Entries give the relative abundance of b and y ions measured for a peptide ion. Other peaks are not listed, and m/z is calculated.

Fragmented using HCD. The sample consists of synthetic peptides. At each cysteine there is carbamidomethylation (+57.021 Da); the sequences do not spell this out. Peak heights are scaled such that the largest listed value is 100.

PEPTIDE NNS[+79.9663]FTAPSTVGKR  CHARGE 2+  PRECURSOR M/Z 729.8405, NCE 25
175.119	7	y1
229.093	9	b2
360.235	12	y3
396.091	8	b3
458.764	2	y9 2+
532.298	4	y10 2+
615.798	10	y11 2+
644.208	5	b5
647.383	3	y6
715.245	5	b6
744.436	100	y7
815.473	40	y8
916.521	38	y9
1063.589	24	y10
1230.588	3	y11

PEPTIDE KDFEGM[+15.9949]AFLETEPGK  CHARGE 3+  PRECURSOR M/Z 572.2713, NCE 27
147.113	7	y1
204.134	8	y2
244.129	2	b2
289.134	1	b5 2+
301.187	86	y3
362.652	36	b6 2+
387.206	11	y7 2+
391.198	2	b3
398.171	23	b7 2+
430.230	9	y4
460.740	6	y8 2+
471.705	9	b8 2+
496.258	2	y9 2+
520.240	6	b4
528.247	4	b9 2+
531.277	43	y5
577.262	21	b5
592.768	2	b10 2+
660.320	92	y6
724.297	34	b6
736.342	3	y13 2+
773.404	100	y7
795.334	100	b7
920.472	16	y8
942.403	41	b8
991.509	8	y9
1055.487	10	b9
1184.529	2	b10

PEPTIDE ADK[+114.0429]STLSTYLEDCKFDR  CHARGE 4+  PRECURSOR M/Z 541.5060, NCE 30
175.119	23	y1
187.071	11	b2
290.146	6	y2
309.148	2	b5 2+
363.174	43	y5 2+
365.690	2	b6 2+
409.206	3	b7 2+
420.687	15	y6 2+
429.209	18	b3
437.214	24	y3
485.208	31	y7 2+
516.241	7	b4
541.750	100	y8 2+
565.309	10	y4
617.289	36	b5
623.282	97	y9 2+
625.293	3	b15 3+
673.806	52	y10 2+
717.322	90	y11 2+
725.340	21	y5
730.373	17	b6
773.864	10	y12 2+
817.405	5	b7
840.367	33	y6
918.453	3	b8
969.409	51	y7
1082.494	20	y8
1245.557	5	y9